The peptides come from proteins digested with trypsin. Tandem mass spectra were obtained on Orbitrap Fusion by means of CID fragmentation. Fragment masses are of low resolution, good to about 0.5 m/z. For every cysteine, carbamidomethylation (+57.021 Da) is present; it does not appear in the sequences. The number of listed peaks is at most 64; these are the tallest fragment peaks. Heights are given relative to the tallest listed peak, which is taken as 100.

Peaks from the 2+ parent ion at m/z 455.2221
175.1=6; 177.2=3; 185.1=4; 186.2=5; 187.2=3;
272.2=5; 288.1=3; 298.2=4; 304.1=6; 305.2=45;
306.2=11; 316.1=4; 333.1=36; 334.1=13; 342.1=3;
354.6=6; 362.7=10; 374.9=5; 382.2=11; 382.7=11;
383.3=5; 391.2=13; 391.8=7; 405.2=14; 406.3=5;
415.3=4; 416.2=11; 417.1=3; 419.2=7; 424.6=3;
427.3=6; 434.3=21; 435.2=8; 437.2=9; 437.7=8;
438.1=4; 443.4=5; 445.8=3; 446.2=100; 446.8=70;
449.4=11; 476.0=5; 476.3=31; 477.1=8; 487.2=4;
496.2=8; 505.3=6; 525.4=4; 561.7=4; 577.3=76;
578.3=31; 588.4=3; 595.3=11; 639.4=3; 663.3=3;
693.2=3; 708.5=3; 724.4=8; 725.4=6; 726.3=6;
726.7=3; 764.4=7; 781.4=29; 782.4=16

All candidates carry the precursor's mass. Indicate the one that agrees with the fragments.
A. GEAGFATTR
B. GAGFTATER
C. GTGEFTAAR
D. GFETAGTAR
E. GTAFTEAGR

GAGFTATER (B).

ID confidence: confident, 99%
Interpreted peaks: 175.1: y1; 186.2: b3; 304.1: y2; 333.1: b4; 362.7: y6 2+; 382.2: y7-H2O 2+; 391.2: y7 2+; 405.2: y3; 416.2: b5-H2O; 417.1: b5-H2O isotope; 434.3: b5; 435.2: b5 isotope; 446.2: parent-H2O 2+; 476.3: y4; 477.1: y4 isotope; 487.2: b6-H2O; 505.3: b6; 577.3: y5; 578.3: y5 isotope; 588.4: b7-H2O; 724.4: y6; 764.4: y7-NH3; 781.4: y7; 782.4: y7 isotope